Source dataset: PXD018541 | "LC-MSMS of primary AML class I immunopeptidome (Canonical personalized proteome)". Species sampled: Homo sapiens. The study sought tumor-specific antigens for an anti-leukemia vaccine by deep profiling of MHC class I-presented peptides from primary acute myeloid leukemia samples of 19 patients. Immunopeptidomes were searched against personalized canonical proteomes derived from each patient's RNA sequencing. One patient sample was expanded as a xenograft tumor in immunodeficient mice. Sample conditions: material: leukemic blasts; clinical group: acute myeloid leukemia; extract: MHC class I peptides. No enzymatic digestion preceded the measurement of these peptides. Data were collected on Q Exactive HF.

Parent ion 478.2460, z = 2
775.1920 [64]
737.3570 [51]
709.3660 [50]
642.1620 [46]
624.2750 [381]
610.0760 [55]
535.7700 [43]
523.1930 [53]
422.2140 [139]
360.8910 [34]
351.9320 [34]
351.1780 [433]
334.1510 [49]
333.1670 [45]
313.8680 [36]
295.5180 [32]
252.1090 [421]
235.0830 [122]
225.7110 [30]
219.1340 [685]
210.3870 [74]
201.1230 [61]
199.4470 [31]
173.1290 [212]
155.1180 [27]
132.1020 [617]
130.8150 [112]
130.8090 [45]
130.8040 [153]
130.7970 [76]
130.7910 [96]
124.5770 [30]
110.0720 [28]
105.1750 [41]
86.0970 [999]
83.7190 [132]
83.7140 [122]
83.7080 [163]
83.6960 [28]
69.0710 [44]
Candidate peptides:
* NHVASDISL 99%
Chemical formula: C40H66N12O15
Precursor mass error: +0.4 ppm
Intensity explained: 69%
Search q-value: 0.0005
Protein: Protein sel-1 homolog 1 (SEL1L, Q9UBV2)
Species: Homo sapiens
Neutral mass: 954.477 Da
Interpreted peaks: imm L/I (86.10) | imm H (110.07) | y1 (132.10) | y2-H2O (201.12) | y2 (219.13) | b2-NH3 (235.08) | b2 (252.11) | b3-H2O (333.17) | b3-NH3 (334.15) | b3 (351.18) | b4 (422.21) | b6 (624.28) | a7 (709.37) | b7 (737.36)